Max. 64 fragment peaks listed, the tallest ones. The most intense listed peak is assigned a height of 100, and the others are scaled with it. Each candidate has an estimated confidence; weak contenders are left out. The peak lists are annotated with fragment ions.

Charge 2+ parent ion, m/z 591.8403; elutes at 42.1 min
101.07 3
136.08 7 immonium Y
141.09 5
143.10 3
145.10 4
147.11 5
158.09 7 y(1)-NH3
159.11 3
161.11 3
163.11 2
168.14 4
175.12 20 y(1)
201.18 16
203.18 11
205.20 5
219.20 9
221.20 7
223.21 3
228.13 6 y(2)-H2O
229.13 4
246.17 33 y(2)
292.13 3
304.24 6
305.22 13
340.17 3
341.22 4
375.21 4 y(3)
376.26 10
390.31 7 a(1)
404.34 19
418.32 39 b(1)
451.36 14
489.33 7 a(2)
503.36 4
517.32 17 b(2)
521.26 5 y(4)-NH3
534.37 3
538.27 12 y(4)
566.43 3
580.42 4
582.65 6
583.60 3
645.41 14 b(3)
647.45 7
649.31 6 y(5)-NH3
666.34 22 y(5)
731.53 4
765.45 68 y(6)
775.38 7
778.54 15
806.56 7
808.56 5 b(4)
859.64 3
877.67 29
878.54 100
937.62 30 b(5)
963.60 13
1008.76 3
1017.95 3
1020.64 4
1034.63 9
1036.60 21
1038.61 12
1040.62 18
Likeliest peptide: [iTRAQ8plex]-IVQYEAR, probability 98%
Modified residues: an iTRAQ 8-plex tag on the N-terminus; Monoisotopic mass: 1181.6711 Da; Precursor mass error: -4.3 ppm; Explained intensity: 41%; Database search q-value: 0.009; Measured neutral mass: 1181.666 Da; Stretches of unproven order: none

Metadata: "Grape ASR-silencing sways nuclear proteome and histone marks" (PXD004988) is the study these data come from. The sample originates from Vitis vinifera. The peptides come from proteins digested with trypsin. Instrument for these spectra: LTQ Orbitrap Velos. Fragment tolerance: 0.5 m/z.